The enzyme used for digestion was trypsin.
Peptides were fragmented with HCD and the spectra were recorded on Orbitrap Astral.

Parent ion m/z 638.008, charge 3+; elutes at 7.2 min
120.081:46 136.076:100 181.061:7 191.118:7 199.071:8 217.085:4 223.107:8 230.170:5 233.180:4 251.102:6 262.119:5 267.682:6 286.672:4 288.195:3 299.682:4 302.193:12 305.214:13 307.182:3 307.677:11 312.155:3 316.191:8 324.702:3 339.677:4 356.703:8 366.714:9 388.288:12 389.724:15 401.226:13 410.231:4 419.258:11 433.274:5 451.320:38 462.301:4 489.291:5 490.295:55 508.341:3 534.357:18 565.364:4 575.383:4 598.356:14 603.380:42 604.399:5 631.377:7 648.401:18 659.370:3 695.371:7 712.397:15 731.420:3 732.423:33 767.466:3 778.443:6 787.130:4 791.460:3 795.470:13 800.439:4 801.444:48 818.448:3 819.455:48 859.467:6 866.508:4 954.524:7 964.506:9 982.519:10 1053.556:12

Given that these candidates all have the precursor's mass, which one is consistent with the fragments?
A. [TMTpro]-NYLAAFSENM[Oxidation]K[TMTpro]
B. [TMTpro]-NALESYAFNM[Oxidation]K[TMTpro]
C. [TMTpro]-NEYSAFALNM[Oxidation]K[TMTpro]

B: [TMTpro]-NALESYAFNM[Oxidation]K[TMTpro].

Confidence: 0.99
Matched peaks:
* 451.320 = y1
* 598.356 = y2
* 299.682 = y2(2+)
* 712.397 = y3
* 356.703 = y3(2+)
* 859.467 = y4
* 419.258 = b1
* 490.295 = b2
* 603.380 = b3
* 732.423 = b4
* 819.455 = b5
* 982.519 = b6
* 1053.556 = b7
* 534.357 = y2-CH4SO
* 267.682 = y2-CH4SO(2+)
* 648.401 = y3-CH4SO
* 695.371 = y3-NH3
* 324.702 = y3-CH4SO(2+)
* 795.470 = y4-CH4SO
* 866.508 = y5-CH4SO
* 801.444 = b5-H2O
* 964.506 = b6-H2O
* 462.301 = a2
* 575.383 = a3
* 791.460 = a5
* 954.524 = a6
* 223.107 = internal SY-CO
* 251.102 = internal SY
* 262.119 = internal FN
* 120.081 = imm F
* 136.076 = imm Y
* 305.214 = intact tag